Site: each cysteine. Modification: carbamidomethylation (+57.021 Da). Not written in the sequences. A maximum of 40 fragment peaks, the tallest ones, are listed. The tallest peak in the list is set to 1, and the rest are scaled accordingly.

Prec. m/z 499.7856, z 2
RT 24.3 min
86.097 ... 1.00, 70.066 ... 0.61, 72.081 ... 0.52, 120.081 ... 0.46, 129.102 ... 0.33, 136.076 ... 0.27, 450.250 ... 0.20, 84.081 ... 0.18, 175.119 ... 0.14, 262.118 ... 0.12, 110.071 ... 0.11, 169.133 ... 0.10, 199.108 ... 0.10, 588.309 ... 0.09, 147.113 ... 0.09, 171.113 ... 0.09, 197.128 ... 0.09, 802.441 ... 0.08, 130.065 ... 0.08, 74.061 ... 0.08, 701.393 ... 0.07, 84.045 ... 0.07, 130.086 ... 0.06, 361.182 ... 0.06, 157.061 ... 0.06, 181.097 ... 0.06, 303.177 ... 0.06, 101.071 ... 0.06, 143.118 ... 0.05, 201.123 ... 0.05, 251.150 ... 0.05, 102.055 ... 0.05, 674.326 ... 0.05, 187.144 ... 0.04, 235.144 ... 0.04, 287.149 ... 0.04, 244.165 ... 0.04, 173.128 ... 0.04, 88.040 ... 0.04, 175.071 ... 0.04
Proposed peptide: VPTINIGER
Match probability: 99%
Modified residues: none
Formula: C43H75N13O14
Matched intensity: 60%
Bond coverage: 6 of 8
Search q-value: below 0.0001
Protein: Polysialic acid biosynthesis protein P7 (neuC, B6EHC1)
Position in protein: 302-310
Neutral mass: 997.557 Da
Stretches of unproven order: N5-I6, G7-E8
Assigned peaks:
86.097 ... 1.00 Imm-L/I, 70.066 ... 0.61 Imm-P, 72.081 ... 0.52 Imm-V, 120.081 ... 0.46 none, 129.102 ... 0.33 none, 136.076 ... 0.27 none, 450.250 ... 0.20 y8^2, 84.081 ... 0.18 none, 175.119 ... 0.14 y1, 262.118 ... 0.12 none, 110.071 ... 0.11 none, 169.133 ... 0.10 a2, 199.108 ... 0.10 int PT, 588.309 ... 0.09 y5, 147.113 ... 0.09 none, 171.113 ... 0.09 int IG, 197.128 ... 0.09 b2, 802.441 ... 0.08 y7, 130.065 ... 0.08 none, 74.061 ... 0.08 Imm-T, 701.393 ... 0.07 y6, 84.045 ... 0.07 Imm-E-H2O, 130.086 ... 0.06 none, 361.182 ... 0.06 y3, 157.061 ... 0.06 none, 181.097 ... 0.06 int PT-H2O, 303.177 ... 0.06 none, 101.071 ... 0.06 none, 143.118 ... 0.05 int IG-CO, 201.123 ... 0.05 none, 251.150 ... 0.05 none, 102.055 ... 0.05 Imm-E, 674.326 ... 0.05 none, 187.144 ... 0.04 none, 235.144 ... 0.04 none, 287.149 ... 0.04 none, 244.165 ... 0.04 none, 173.128 ... 0.04 none, 88.040 ... 0.04 none, 175.071 ... 0.04 none

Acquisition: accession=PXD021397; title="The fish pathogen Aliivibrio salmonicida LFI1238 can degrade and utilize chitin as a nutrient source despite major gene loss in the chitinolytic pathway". The analysed material came from Aliivibrio salmonicida LFI1238. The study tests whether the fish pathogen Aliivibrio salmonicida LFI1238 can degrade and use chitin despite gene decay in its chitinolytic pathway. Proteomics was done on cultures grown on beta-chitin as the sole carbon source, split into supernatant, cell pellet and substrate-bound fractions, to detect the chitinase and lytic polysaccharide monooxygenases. Conditions of this sample: strain: LFI1238; medium: minimal medium with 1% beta-chitin as sole carbon source; time: mid-exponential phase. The proteins underwent trypsin digestion. How were the spectra acquired? On Q Exactive, using HCD.